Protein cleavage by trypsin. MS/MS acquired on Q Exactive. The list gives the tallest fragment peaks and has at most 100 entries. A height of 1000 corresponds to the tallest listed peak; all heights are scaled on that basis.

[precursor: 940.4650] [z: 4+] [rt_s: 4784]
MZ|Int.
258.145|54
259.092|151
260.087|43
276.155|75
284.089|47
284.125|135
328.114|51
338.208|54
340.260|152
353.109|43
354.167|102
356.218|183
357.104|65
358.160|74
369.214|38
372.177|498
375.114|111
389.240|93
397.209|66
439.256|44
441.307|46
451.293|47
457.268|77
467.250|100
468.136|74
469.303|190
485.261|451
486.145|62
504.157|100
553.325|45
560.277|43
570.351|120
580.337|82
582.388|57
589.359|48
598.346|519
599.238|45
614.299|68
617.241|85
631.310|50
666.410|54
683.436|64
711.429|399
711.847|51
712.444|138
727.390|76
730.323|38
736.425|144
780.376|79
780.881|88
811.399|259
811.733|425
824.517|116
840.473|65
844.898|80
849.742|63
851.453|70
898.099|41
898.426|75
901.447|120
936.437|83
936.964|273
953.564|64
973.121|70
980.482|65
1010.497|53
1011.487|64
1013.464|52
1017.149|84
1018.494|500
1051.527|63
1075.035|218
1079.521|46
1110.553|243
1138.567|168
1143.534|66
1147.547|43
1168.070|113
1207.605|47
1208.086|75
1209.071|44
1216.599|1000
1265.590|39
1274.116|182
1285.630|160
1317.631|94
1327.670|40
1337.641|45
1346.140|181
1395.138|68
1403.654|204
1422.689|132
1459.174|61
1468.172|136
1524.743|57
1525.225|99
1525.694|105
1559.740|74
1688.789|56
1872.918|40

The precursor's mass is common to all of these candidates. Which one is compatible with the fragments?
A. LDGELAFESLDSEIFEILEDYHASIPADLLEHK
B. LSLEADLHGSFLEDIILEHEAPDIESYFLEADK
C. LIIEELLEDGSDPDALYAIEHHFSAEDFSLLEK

C.

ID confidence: very strong
Explained peaks: 258.15 = y_2-H2O | 259.09 = int. EE | 260.09 = int. DGS | 276.16 = y_2 | 284.13 = int. PDA | 328.11 = int. DPD | 338.21 = int. IIE-H2O | 340.26 = b_3 | 354.17 = int. IEE-H2O | 356.22 = int. IIE | 358.16 = int. LED | 372.18 = int. IEE | 375.11 = int. DGSD | 389.24 = y_3 | 397.21 = int. PDAL | 441.31 = a_4 | 451.29 = b_4-H2O | 469.30 = b_4 | 485.26 = int. IIEE | 560.28 = int. PDALY | 570.35 = a_5 | 580.34 = b_5-H2O | 589.36 = y_5 | 598.35 = b_5 | 631.31 = int. PDALYA | 683.44 = a_6 | 711.43 = b_6 | 711.85 = y_12^2 | 712.44 = b_6 M+1 | 736.43 = y_6 | 780.38 = y_13^2 | 780.88 = y_13^2 M+1 | 811.40 = y_21^3 | 811.73 = y_21^3 M+1 | 824.52 = b_7 | 844.90 = y_14^2 | 849.74 = y_22^3 | 851.45 = y_7 | 901.45 = y_15^2 | 936.96 = y_16^2 | 953.56 = b_8 | 980.48 = y_8 | 1018.49 = y_17^2 | 1051.53 = y_9 | 1075.04 = y_18^2 | 1110.55 = y_19^2 | 1138.57 = y_10 | 1168.07 = y_20^2 | 1207.61 = y_21-H2O^2 | 1208.09 = y_21-NH3^2 | 1216.60 = y_21^2 | 1265.59 = y_22-NH3^2 | 1274.12 = y_22^2 | 1285.63 = y_11 | 1317.63 = y_23^2 | 1327.67 = b_12 | 1337.64 = y_24-NH3^2 | 1346.14 = y_24^2 | 1395.14 = y_25-NH3^2 | 1403.65 = y_25^2 | 1422.69 = y_12 | 1459.17 = y_26-H2O^2 | 1468.17 = y_26^2 | 1559.74 = y_13 | 1688.79 = y_14 | 1872.92 = y_16